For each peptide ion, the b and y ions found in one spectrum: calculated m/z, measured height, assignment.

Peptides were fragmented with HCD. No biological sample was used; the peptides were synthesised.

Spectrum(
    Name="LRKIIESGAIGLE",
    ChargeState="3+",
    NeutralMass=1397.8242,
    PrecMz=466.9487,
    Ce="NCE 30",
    ions={
    148.060: (1000, "y1"),
    261.145: (100, "y2"),
    270.192: (20, "b2"),
    318.166: (10, "y3"),
    420.769: (10, "b7²⁺"),
    449.279: (30, "b8²⁺"),
    484.798: (260, "b9²⁺"),
    511.371: (20, "b4"),
    541.340: (60, "b10²⁺"),
    569.851: (210, "b11²⁺"),
    624.456: (20, "b5"),
    626.393: (30, "b12²⁺"),
    753.498: (40, "b6"),
    897.552: (30, "b8"),
    968.589: (80, "b9"),
    1138.694: (160, "b11")
}
)

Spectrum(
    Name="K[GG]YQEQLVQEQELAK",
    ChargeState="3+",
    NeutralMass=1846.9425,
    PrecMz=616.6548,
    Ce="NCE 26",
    ions={
    147.113: (40, "y1"),
    218.150: (80, "y2"),
    331.234: (40, "y3"),
    332.158: (30, "b4²⁺"),
    396.188: (180, "b5²⁺"),
    406.208: (50, "b2"),
    423.222: (100, "y7²⁺"),
    452.730: (210, "b6²⁺"),
    460.277: (50, "y4"),
    472.756: (110, "y8²⁺"),
    502.264: (50, "b7²⁺"),
    529.298: (10, "y9²⁺"),
    534.267: (80, "b3"),
    566.293: (10, "b8²⁺"),
    588.335: (110, "y5"),
    630.815: (20, "b9²⁺"),
    663.310: (90, "b4"),
    717.378: (350, "y6"),
    759.365: (20, "b11²⁺"),
    791.368: (460, "b5"),
    845.436: (1000, "y7"),
    904.452: (600, "b6"),
    944.505: (360, "y8"),
    1003.521: (150, "b7"),
    1057.589: (80, "y9"),
    1131.579: (20, "b8")
}
)

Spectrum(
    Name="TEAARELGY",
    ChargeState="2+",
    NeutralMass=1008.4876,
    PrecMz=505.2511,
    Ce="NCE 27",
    ions={
    182.081: (130, "y1"),
    231.098: (350, "b2"),
    239.103: (170, "y2"),
    302.135: (50, "b3"),
    386.203: (10, "b7²⁺"),
    414.714: (10, "b8²⁺"),
    529.273: (20, "b5"),
    637.330: (50, "y5"),
    658.315: (60, "b6"),
    708.367: (170, "y6"),
    771.400: (180, "b7"),
    779.405: (1000, "y7"),
    828.421: (150, "b8"),
    908.447: (80, "y8")
}
)

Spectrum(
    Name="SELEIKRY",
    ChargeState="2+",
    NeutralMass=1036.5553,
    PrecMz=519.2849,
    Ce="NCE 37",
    ions={
    182.081: (10, "y1"),
    217.082: (870, "b2"),
    290.184: (50, "y4²⁺"),
    330.166: (130, "b3"),
    338.182: (180, "y2"),
    354.706: (40, "y5²⁺"),
    411.248: (230, "y6²⁺"),
    428.748: (20, "b7²⁺"),
    459.209: (40, "b4"),
    466.277: (350, "y3"),
    475.769: (30, "y7²⁺"),
    579.361: (750, "y4"),
    708.404: (1000, "y5"),
    821.488: (840, "y6"),
    950.531: (40, "y7")
}
)

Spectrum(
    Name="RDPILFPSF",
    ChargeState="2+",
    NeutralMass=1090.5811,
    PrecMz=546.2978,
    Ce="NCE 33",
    ions={
    166.086: (160, "y1"),
    253.118: (150, "y2"),
    272.135: (90, "b2"),
    350.171: (510, "y3"),
    482.272: (120, "b4"),
    497.239: (70, "y4"),
    595.356: (530, "b5"),
    742.425: (1000, "b6"),
    926.509: (80, "b8")
}
)

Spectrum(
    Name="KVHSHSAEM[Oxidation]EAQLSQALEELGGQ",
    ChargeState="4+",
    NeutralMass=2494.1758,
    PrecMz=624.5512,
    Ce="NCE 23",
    ions={
    147.076: (863, "y1"),
    204.098: (196, "y2"),
    261.119: (177, "y3"),
    374.203: (157, "y4"),
    384.842: (59, "b10³⁺"),
    408.521: (78, "b11³⁺"),
    451.207: (274, "b12³⁺"),
    488.902: (177, "b13³⁺"),
    503.246: (118, "y5"),
    512.237: (196, "b9²⁺"),
    517.912: (333, "b14³⁺"),
    560.598: (255, "b15³⁺"),
    576.759: (157, "b10²⁺"),
    584.277: (804, "b16³⁺"),
    612.277: (333, "b11²⁺"),
    621.972: (255, "b17³⁺"),
    632.289: (137, "y6"),
    664.986: (529, "b18³⁺"),
    676.307: (1000, "b12²⁺"),
    708.000: (588, "b19³⁺"),
    732.849: (569, "b13²⁺"),
    745.373: (157, "y7"),
    745.695: (137, "b20³⁺"),
    764.702: (392, "b21³⁺"),
    776.365: (255, "b14²⁺"),
    783.709: (216, "b22³⁺"),
    816.410: (118, "y8"),
    840.394: (412, "b15²⁺"),
    875.912: (745, "b16²⁺"),
    932.455: (353, "b17²⁺"),
    996.976: (235, "b18²⁺"),
    1061.497: (471, "b19²⁺")
}
)

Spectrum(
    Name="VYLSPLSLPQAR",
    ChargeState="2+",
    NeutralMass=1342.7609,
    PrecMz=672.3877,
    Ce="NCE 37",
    ions={
    175.119: (100, "y1"),
    246.156: (20, "y2"),
    263.139: (720, "b2"),
    376.223: (90, "b3"),
    441.264: (80, "y8²⁺"),
    463.255: (40, "b4"),
    471.267: (410, "y4"),
    584.352: (120, "y5"),
    671.383: (420, "y6"),
    784.468: (170, "y7"),
    881.520: (1000, "y8"),
    968.552: (490, "y9"),
    1081.636: (250, "y10"),
    1244.700: (20, "y11")
}
)

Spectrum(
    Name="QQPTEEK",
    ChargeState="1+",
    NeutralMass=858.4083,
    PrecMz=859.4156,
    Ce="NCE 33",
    ions={
    147.113: (20, "y1"),
    257.124: (100, "b2"),
    276.155: (100, "y2"),
    354.177: (20, "b3"),
    405.198: (80, "y3"),
    506.246: (70, "y4"),
    584.267: (20, "b5"),
    603.298: (1000, "y5"),
    713.310: (70, "b6")
}
)

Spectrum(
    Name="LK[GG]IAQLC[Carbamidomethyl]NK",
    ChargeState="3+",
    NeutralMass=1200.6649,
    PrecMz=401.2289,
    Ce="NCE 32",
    ions={
    131.081: (20, "y2²⁺"),
    147.113: (350, "y1"),
    261.156: (640, "y2"),
    267.639: (30, "y4²⁺"),
    270.679: (30, "b4²⁺"),
    356.229: (560, "b2"),
    421.186: (1000, "y3"),
    469.313: (460, "b3"),
    534.270: (740, "y4"),
    540.350: (200, "b4"),
    662.329: (170, "y5"),
    668.409: (130, "b5"),
    733.366: (230, "y6"),
    846.450: (80, "y7")
}
)

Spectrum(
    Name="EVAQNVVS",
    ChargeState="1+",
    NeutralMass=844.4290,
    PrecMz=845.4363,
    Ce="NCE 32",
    ions={
    205.118: (91, "y2"),
    229.118: (667, "b2"),
    300.155: (263, "b3"),
    428.214: (354, "b4"),
    542.257: (1000, "b5"),
    641.325: (929, "b6"),
    740.394: (71, "b7")
}
)